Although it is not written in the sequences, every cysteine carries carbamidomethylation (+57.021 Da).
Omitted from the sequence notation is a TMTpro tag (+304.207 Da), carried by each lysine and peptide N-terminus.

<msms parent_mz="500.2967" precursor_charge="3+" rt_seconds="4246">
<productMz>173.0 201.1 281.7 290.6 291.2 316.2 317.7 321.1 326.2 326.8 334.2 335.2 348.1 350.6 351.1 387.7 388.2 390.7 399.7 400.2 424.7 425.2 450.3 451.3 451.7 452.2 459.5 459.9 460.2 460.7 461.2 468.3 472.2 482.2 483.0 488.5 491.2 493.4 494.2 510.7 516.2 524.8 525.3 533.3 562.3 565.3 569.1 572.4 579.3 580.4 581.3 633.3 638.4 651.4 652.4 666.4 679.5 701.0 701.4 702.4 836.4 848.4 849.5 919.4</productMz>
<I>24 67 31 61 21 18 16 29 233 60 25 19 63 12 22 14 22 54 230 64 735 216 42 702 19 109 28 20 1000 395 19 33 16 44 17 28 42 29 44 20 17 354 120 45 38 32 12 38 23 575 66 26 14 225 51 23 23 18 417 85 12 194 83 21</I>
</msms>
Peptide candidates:
- LDPAFAEK	0.99
Formula: C57[13C]14H113N11[15N]4O19
Explained intensity: 71%
Cleavages seen: 5 of 7
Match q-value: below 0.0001
Precursor neutral mass: 1497.868 Da
Residues whose order the peaks leave open: L1-D2, P3-A4
Fragment annotation:
- 290.6: y2++
- 326.2: y3++
- 399.7: y4++
- 424.7: b5++
- 451.3: y1
- 460.2: b6++
- 524.8: b7++
- 533.3: b2
- 562.3: y2-H2O
- 580.4: y2
- 581.3: y2 isotope
- 651.4: y3
- 652.4: y3 isotope
- 701.4: b4
- 702.4: b4 isotope
- 848.4: b5
- 849.5: b5 isotope
- 919.4: b6

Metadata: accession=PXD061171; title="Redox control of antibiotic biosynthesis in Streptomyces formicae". Sampled organism(s): Streptomyces formicae. Sample conditions: material: whole-cell biomass; medium: SFM agar; time: 5 days growth. Proteolysis: trypsin. Acquisition details: instrument Orbitrap Eclipse, fragmentation CID. Fragment m/z values are accurate only to about 0.5.